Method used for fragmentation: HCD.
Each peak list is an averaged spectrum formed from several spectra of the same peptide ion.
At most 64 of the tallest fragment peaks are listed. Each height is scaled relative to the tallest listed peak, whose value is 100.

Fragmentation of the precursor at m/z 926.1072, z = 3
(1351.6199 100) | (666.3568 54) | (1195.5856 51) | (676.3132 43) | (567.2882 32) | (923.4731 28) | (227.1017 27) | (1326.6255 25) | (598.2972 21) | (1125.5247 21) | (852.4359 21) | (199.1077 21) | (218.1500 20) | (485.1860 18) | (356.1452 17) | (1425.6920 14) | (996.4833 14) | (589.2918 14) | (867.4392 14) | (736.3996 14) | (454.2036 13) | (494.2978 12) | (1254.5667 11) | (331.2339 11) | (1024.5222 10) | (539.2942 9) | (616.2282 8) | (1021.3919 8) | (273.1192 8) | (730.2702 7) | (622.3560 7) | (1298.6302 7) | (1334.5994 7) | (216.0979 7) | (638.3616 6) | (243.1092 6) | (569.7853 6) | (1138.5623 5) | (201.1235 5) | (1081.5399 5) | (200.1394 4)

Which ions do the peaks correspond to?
[(218.1500, "y2 +AK"), (331.2339, "y3 +L"), (494.2978, "y4 +Y"), (622.3560, "y5 +Q"), (736.3996, "y6 +N"), (867.4392, "y7 +M"), (996.4833, "y8 +E"), (1125.5247, "y9 +E"), (1254.5667, "y10 +E"), (1351.6199, "y11 +P"), (676.3132, "y11(2+)"), (216.0979, "b2 +NT"), (454.2036, "b4 +TH"), (567.2882, "b5 +L"), (666.3568, "b6 +V"), (852.4359, "b7 +W"), (923.4731, "b8 +A"), (1024.5222, "b9 +T"), (1081.5399, "b10 +G"), (1138.5623, "b11 +G"), (569.7853, "b11(2+)"), (1195.5856, "b12 +G"), (598.2972, "b12(2+)"), (1326.6255, "b13 +M"), (1425.6920, "b14 +V"), (200.1394, "y2-H2O"), (201.1235, "y2-NH3"), (1334.5994, "y11-NH3"), (589.2918, "b12-H2O(2+)"), (539.2942, "a5"), (638.3616, "a6"), (1298.6302, "a13"), (199.1077, "PE-CO internal"), (227.1017, "PE internal"), (243.1092, "NQ internal"), (273.1192, "TGGG internal"), (356.1452, "PEE internal"), (485.1860, "PEEE internal"), (616.2282, "PEEEM internal"), (730.2702, "PEEEMN internal")]

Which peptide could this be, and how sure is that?
NTTHLVWATGGGMVPEEEMNQYLAK
Match confidence: very strong, 99%
Lower-ranked matches: -

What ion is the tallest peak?
Ion y11 is the peak at m/z 1351.6199: the last 11 residues (PEEEMNQYLAK), charge 1+.

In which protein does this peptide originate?
D-serine dehydratase (dsdA, P00926), residues 416 to 440.